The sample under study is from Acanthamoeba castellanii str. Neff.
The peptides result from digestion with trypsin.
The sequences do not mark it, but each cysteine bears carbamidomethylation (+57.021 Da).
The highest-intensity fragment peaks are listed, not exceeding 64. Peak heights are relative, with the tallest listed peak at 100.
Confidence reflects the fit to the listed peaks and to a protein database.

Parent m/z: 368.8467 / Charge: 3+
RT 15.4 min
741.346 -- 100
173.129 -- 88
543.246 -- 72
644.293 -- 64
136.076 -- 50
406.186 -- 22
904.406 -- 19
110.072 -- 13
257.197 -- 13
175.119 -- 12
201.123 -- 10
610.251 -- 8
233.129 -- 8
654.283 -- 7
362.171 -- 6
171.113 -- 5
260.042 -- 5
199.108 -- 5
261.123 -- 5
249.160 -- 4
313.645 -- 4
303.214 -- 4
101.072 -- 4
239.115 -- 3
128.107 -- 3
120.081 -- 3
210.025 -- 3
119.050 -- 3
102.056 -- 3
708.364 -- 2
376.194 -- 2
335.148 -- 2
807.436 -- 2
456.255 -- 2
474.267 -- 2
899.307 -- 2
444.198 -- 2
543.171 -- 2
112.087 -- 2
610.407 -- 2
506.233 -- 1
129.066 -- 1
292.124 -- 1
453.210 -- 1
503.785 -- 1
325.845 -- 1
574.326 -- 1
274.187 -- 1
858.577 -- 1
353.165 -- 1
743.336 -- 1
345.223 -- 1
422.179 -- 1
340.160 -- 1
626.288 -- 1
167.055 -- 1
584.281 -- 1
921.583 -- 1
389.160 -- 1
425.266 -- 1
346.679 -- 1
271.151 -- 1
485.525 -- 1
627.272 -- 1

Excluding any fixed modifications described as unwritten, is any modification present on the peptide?
The answer is no.

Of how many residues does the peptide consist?
9 residues.

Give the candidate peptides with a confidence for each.
SLYPTHACR
How sure: near certain

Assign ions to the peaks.
110.07 -> imm(H); 112.09 -> imm(R-NH3); 136.08 -> imm(Y); 171.11 -> int PT-CO; 173.13 -> a2; 175.12 -> y1; 199.11 -> int PT; 201.12 -> b2; 233.13 -> int YP-CO; 239.12 -> int TH; 261.12 -> int YP; 313.65 -> y5-H2O++; 335.15 -> y2; 362.17 -> y6-H2O++; 389.16 -> y3-NH3; 406.19 -> y3; 444.20 -> y7-NH3++; 543.25 -> y4; 626.29 -> y5-H2O; 627.27 -> y5-NH3; 644.29 -> y5; 741.35 -> y6; 904.41 -> y7

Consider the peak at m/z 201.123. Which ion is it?
Assignment for m/z 201.123: b2, i.e. the first 2 residues (SL), charge 1+.

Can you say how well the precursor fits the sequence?
Error +0.1 ppm vs. calculated m/z 368.8467.

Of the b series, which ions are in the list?
b2.

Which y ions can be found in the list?
y1, y2, y3, y4, y5, y6 and y7.